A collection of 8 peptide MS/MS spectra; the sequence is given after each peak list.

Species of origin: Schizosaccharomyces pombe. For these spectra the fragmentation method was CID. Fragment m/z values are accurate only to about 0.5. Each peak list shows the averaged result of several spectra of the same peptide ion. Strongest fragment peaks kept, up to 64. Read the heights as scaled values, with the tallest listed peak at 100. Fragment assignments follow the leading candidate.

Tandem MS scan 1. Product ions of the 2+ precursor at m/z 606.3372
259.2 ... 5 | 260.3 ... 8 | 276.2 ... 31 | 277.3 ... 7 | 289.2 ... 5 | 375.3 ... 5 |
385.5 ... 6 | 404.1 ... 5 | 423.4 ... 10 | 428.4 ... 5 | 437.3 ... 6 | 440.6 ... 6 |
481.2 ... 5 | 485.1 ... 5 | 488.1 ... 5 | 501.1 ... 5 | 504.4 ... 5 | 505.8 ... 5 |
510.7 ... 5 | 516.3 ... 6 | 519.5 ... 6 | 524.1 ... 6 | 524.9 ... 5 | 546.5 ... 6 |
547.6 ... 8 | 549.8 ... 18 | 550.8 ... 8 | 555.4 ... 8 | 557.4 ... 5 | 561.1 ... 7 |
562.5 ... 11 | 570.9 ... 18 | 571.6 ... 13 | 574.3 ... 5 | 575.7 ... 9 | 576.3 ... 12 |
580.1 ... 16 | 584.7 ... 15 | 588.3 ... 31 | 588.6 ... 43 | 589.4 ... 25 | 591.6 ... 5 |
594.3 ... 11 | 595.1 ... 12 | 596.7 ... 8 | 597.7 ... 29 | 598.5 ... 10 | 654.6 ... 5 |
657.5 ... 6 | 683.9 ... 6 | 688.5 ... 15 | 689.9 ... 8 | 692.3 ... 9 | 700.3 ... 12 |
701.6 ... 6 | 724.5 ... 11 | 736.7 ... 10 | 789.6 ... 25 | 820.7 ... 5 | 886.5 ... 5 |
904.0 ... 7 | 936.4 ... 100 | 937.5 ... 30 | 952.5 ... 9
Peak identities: 260.3 [y2], 375.3 [y3], 688.5 [y6], 789.6 [y7], 936.4 [y8], 276.2 [b2], 423.4 [b3], 724.5 [b6], 952.5 [b8], 259.2 [b2-NH3], 594.3 [b5-NH3], 597.7 [precursor-H2O 2+], 937.5 [y8 13C]
Ranked matches:
1. FQFTSLLDIK, probability 99%
Order not fixed by the main ion series: F1-Q2, S5-L6, I9-K10

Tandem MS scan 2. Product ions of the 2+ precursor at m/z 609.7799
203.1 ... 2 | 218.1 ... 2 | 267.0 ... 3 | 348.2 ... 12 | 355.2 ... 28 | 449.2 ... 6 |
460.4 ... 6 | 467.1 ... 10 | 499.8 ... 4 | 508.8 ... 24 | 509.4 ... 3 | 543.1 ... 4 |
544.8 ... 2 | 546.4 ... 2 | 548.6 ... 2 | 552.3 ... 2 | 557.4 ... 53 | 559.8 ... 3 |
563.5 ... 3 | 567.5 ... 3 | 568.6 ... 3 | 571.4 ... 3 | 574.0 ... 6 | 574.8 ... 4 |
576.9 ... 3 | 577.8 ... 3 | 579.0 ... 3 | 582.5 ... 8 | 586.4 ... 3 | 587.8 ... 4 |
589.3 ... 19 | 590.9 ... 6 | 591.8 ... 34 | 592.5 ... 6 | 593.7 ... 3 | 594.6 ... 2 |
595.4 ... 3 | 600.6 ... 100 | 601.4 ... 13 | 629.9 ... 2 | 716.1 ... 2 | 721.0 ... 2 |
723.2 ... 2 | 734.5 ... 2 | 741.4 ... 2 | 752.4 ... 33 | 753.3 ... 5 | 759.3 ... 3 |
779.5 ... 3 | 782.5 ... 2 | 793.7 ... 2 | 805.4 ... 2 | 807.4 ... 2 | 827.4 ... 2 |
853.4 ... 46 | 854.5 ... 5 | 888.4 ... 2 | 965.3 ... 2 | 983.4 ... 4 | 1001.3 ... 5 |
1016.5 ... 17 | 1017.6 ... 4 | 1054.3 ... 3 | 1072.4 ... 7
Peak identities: 218.1 [y2], 460.4 [y4], 589.3 [y5], 752.4 [y6], 853.4 [y7], 1016.5 [y8], 508.8 [y8 2+], 552.3 [y9 2+], 203.1 [b2], 467.1 [b4], 759.3 [b6], 888.4 [b7], 1001.3 [b8], 1072.4 [b9], 348.2 [b3-H2O], 449.2 [b4-H2O], 983.4 [b8-H2O], 600.6 [precursor-H2O 2+], 753.3 [y6 13C], 854.5 [y7 13C], 1017.6 [y8 13C]
Ranked matches:
1. DSYTYEELAK, probability 99%
Order not fixed by the main ion series: none

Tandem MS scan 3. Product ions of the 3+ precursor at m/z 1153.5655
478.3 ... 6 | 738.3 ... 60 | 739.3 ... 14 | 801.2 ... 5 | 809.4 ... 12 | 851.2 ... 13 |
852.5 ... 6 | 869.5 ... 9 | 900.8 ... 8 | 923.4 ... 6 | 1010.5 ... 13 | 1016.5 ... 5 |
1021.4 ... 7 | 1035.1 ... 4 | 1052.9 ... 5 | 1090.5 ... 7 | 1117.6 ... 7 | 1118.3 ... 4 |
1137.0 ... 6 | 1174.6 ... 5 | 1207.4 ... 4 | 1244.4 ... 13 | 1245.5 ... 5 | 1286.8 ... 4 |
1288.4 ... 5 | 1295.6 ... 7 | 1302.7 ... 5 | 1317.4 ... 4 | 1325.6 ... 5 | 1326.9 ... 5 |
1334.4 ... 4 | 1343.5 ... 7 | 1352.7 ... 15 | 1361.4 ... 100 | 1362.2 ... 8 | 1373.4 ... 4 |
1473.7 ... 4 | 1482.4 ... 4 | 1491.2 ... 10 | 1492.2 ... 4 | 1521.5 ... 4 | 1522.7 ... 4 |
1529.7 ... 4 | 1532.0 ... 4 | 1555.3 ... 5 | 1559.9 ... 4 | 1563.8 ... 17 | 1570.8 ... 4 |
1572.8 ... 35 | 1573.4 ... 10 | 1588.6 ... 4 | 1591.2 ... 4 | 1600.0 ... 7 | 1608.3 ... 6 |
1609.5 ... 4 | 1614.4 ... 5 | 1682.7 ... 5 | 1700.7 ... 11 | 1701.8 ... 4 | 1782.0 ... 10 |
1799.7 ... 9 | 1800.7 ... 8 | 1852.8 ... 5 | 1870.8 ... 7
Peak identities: 478.3 [y4], 738.3 [y6], 809.4 [y7], 923.4 [y8], 1010.5 [y9], 1244.4 [y11], 1373.4 [y12], 1588.6 [y15], 1295.6 [y25 2+], 869.5 [b9], 1016.5 [b10], 1117.6 [b11], 1174.6 [b12], 1288.4 [b13], 1700.7 [b17], 851.2 [b17 2+], 1799.7 [b18], 900.8 [b18 2+], 1870.8 [b19], 1325.6 [b27 2+], 1361.4 [b28 2+], 1491.2 [b30 2+], 1572.8 [b31 2+], 1608.3 [b32 2+], 852.5 [b9-NH3], 1782.0 [b18-H2O], 1563.8 [b31-H2O 2+], 739.3 [y6 13C], 1245.5 [y11 13C], 1701.8 [b17 13C], 1800.7 [b18 13C]
Ranked matches:
1. ATILGAQTIM[Oxidation]TGNAEIVVAGGTESM[Oxidation]SNAPYYAPK, probability 90%
Order not fixed by the main ion series: A1-I9, A14-V17, G20-T22, S24-M25, P29-Y30, P33-K34

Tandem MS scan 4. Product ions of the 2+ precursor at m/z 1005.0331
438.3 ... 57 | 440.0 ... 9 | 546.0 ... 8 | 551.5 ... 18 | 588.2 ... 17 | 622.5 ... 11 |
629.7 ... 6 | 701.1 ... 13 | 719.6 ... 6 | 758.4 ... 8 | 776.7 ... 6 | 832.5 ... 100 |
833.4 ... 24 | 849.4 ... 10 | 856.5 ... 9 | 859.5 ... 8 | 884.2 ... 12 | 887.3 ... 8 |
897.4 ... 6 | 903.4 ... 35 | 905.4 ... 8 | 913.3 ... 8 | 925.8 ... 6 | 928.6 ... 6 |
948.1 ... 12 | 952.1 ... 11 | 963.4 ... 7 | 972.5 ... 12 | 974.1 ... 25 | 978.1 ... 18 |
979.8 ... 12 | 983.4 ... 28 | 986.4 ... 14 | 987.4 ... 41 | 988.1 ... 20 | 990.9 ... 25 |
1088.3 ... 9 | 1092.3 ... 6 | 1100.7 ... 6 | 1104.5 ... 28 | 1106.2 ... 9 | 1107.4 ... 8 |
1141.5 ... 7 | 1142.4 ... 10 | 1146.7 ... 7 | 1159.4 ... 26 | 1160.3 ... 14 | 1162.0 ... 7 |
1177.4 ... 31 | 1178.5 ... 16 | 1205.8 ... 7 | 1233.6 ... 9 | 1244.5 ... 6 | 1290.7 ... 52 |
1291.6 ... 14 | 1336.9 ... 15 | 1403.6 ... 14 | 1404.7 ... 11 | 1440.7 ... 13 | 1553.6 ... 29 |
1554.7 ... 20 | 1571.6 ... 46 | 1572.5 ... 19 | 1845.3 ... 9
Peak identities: 438.3 [y3], 551.5 [y4], 622.5 [y5], 832.5 [y7], 903.4 [y8], 1104.5 [y10], 1233.6 [y11], 1290.7 [y12], 1403.6 [y13], 884.2 [y16 2+], 719.6 [b6], 905.4 [b8], 1177.4 [b11], 1571.6 [b15], 972.5 [y9-H2O], 588.2 [b5-H2O], 758.4 [b7-H2O], 887.3 [b8-H2O], 1159.4 [b11-H2O], 1440.7 [b14-H2O], 833.4 [y7 13C], 1160.3 [b11-H2O 13C], 1178.5 [b11 13C], 1291.6 [y12 13C], 1404.7 [y13 13C], 1572.5 [b15 13C]
Ranked matches:
1. ELYSLLGENSAPLAIYQK, probability 99%
Order not fixed by the main ion series: E1-L2, Y3-L5, N9-S10, P12-L13, Y16-K18

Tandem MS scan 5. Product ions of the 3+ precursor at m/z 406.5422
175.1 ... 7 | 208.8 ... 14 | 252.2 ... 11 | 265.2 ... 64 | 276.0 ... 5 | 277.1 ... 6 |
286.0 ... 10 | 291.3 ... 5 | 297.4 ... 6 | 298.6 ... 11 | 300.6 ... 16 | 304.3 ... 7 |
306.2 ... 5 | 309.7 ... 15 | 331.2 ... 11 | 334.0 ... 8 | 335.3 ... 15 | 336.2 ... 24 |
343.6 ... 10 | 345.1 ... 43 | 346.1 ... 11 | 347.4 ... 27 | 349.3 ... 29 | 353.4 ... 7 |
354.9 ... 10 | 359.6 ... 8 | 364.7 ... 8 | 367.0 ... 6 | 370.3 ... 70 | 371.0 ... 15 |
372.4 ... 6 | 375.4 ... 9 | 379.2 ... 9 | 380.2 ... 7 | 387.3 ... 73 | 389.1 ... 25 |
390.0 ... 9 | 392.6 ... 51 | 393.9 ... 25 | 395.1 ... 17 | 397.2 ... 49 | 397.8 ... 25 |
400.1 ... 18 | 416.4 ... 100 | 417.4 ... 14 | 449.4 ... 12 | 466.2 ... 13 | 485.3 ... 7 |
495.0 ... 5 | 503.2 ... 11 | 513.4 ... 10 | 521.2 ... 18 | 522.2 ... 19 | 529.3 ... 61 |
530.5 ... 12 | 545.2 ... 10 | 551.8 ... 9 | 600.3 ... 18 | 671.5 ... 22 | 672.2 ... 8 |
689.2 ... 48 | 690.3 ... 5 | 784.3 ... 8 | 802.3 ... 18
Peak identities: 175.1 [y1], 416.4 [y3], 208.8 [y3 2+], 529.3 [y4], 265.2 [y4 2+], 600.3 [y5], 466.2 [y8 2+], 309.7 [b6 2+], 689.2 [b7], 345.1 [b7 2+], 802.3 [b8], 522.2 [b10 2+], 784.3 [b8-H2O], 392.6 [b8-H2O 2+], 513.4 [b10-H2O 2+], 300.6 [y5 2+ or b6-H2O 2+], 417.4 [y3 13C], 690.3 [b7 13C]
Ranked matches:
1. GTENESAILQR, probability 99%
Order not fixed by the main ion series: G1-E3, N4-S6, L9-Q10

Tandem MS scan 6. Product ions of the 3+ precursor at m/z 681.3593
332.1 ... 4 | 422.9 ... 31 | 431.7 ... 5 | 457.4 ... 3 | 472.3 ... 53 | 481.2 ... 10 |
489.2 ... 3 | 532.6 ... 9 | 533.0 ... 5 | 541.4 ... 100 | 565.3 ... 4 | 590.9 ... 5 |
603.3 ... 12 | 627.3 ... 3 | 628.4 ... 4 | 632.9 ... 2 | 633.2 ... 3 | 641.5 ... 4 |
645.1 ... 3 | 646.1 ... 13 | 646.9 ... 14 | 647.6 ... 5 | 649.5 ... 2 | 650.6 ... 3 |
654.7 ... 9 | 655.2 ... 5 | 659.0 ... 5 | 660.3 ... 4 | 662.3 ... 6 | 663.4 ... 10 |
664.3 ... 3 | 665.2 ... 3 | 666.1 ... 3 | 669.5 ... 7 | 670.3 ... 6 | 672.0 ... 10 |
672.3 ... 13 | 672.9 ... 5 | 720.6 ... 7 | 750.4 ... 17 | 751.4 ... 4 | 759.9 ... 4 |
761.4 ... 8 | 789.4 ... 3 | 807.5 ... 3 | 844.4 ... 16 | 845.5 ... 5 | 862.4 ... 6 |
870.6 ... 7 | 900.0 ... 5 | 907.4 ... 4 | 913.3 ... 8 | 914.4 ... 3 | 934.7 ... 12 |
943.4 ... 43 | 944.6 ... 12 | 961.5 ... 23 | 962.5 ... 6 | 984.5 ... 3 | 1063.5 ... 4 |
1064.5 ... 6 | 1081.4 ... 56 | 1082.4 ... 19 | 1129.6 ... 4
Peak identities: 913.3 [y7], 984.5 [y8], 1081.4 [y9], 541.4 [y9 2+], 489.2 [b4], 961.5 [b8], 481.2 [b8 2+], 1129.6 [b10], 565.3 [b10 2+], 934.7 [b16 2+], 943.4 [b8-H2O], 472.3 [b8-H2O 2+], 332.1 [a3], 532.6 [y9-NH3 2+ or y9-H2O 2+], 914.4 [y7 13C], 944.6 [b8-H2O 13C], 962.5 [b8 13C], 1082.4 [y9 13C]
Ranked matches:
1. FLVEPDFLPASILYFDR, probability 90%
Order not fixed by the main ion series: F1-E4, P5-L8, S11-D16

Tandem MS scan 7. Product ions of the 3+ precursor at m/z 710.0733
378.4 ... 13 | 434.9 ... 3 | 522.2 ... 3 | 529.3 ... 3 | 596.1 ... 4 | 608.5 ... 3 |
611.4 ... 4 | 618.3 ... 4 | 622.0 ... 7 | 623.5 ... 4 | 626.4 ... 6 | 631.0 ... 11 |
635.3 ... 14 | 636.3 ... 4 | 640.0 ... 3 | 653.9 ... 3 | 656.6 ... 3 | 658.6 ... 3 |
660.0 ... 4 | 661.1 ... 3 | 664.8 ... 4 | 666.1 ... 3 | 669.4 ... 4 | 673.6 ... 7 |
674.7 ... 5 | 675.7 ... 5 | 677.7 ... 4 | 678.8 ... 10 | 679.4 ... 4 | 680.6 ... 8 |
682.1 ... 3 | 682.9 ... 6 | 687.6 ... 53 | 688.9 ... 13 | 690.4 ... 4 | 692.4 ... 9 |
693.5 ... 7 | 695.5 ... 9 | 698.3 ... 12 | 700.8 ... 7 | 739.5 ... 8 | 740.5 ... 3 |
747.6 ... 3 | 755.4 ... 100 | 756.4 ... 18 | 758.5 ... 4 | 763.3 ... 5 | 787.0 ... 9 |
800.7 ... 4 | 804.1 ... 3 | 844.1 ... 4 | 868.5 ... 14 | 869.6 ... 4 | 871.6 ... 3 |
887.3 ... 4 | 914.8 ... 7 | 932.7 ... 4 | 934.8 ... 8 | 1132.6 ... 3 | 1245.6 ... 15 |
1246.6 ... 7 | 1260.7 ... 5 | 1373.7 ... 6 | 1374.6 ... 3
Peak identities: 529.3 [y5], 755.4 [y7], 378.4 [y7 2+], 868.5 [y8], 747.6 [y14 2+], 804.1 [y15 2+], 522.2 [b4], 635.3 [b5], 1260.7 [b11], 631.0 [b11 2+], 1373.7 [b12], 687.6 [b12 2+], 800.7 [b14 2+], 618.3 [b5-NH3], 678.8 [b12-H2O 2+ or b12-NH3 2+], 636.3 [b5 13C], 756.4 [y7 13C], 869.6 [y8 13C], 1374.6 [b12 13C]
Ranked matches:
1. FINFIKPLSSLLPEVEGPK, probability 99%
Order not fixed by the main ion series: F1-F4, K6-L11, P13-E14, V15-K19

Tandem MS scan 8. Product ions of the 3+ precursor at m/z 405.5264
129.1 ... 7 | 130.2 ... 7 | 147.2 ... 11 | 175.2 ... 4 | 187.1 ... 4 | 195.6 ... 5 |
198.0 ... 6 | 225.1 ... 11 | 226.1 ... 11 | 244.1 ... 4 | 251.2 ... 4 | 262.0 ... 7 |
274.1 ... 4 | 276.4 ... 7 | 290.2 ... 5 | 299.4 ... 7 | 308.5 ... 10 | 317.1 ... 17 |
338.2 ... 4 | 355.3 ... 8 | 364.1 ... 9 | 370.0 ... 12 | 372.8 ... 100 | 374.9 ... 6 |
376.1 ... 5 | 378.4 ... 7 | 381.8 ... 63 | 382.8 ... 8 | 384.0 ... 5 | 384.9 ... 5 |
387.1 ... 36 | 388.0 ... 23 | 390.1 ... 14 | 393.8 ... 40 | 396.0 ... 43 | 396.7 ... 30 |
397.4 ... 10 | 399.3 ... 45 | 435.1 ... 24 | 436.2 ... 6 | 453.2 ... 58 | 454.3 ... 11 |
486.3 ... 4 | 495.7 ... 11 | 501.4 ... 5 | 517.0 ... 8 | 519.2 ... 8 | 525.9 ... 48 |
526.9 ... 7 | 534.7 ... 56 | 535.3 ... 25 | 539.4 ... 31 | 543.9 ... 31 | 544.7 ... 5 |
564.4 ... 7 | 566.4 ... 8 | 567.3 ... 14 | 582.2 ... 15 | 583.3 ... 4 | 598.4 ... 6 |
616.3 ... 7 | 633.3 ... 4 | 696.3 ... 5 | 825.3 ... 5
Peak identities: 147.2 [y1], 390.1 [y3], 195.6 [y3 2+], 519.2 [y4], 633.3 [y5], 317.1 [y5 2+], 381.8 [y6 2+], 495.7 [y8 2+], 539.4 [y9 2+], 225.1 [b2], 338.2 [b3], 453.2 [b4], 582.2 [b5], 696.3 [b6], 825.3 [b7], 534.7 [b9 2+], 129.1 [y1-H2O], 244.1 [y2-H2O], 616.3 [y5-NH3], 435.1 [b4-H2O], 525.9 [b9-H2O 2+], 436.2 [b4-H2O 13C], 454.3 [b4 13C], 583.3 [b5 13C]
Ranked matches:
1. HSLDENEKDK, probability 99%
Order not fixed by the main ion series: K8-D9